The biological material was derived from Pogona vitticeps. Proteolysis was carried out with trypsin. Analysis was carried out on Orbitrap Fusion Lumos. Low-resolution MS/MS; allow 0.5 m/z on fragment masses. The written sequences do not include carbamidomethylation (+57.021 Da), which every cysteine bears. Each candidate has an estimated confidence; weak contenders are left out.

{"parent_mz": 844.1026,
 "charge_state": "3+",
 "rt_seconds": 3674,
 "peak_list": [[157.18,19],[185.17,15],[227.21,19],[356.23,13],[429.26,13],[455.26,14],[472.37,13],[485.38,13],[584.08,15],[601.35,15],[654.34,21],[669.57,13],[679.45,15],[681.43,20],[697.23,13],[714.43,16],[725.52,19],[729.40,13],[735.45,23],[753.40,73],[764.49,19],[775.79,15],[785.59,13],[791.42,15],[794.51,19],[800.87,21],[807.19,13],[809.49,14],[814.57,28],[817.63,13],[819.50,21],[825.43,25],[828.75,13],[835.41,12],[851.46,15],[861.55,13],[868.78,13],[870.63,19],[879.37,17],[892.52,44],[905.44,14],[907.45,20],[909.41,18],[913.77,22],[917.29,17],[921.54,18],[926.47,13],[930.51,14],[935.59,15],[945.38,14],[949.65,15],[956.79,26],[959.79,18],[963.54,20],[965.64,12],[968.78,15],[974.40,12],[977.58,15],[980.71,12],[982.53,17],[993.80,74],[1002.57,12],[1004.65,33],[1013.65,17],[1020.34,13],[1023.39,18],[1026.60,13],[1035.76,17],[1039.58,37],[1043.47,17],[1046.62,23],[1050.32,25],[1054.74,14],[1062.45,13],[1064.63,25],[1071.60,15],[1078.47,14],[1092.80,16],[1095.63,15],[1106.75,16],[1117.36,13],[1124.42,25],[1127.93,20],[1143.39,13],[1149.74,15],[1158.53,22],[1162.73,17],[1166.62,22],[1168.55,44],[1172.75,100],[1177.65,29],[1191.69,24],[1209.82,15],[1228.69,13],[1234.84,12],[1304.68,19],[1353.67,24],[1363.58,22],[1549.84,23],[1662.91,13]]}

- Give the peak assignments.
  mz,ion
356.23,y3-H2O
601.35,y5
654.34,b6
753.40,b7
764.49,y6
835.41,y7
892.52,y8
963.54,b9
965.64,b18++ or y18-H2O++
1039.58,y9
1064.63,b10
1143.39,b21++
1168.55,y10
1177.65,b11
1353.67,y12

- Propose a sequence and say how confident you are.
  1) THTQDAVPLTLGQEFGAYVQQVK (prob. 99%)

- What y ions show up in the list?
  y5, y6, y7, y8, y9, y10 and y12.